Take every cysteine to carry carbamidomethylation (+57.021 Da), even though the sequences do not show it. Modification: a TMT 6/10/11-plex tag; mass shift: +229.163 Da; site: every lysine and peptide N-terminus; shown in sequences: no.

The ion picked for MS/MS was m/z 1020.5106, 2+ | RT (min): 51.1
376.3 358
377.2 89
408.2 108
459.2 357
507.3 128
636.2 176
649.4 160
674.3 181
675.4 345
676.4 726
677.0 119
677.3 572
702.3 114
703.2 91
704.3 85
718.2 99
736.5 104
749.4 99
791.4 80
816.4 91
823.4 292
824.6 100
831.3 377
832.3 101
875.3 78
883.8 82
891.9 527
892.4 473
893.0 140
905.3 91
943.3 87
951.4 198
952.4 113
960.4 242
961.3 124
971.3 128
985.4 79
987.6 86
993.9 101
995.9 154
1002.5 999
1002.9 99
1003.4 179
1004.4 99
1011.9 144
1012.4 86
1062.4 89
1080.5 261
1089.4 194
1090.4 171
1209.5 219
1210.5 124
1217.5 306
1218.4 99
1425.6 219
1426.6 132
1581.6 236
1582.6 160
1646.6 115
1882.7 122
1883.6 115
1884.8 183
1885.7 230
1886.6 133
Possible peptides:
#1 CDKAFHSSSSYHR, high, 90%
Precursor mass error: +0.9 ppm
Explained intensity: 17%
Bonds covered: 4 of 12
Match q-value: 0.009
Organism: Homo sapiens
Marked peaks: 649.4 is y5, 736.5 is y6, 823.4 is y7, 960.4 is y8, 1080.5 is b5, 1217.5 is b6, 718.2 is y6-H2O, 943.3 is y8-NH3, 1089.4 is y9-H2O, 1062.4 is b5-H2O, 905.3 is a4, 961.3 is y8 iso1, 1218.4 is b6 iso1

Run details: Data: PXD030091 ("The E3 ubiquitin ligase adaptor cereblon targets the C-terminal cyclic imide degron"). Species in the dataset: Homo sapiens and Bos taurus. The sample was digested using trypsin. Fragmentation: CID; instrument: Orbitrap Fusion Lumos. Expect fragment mass errors of up to 0.5 m/z.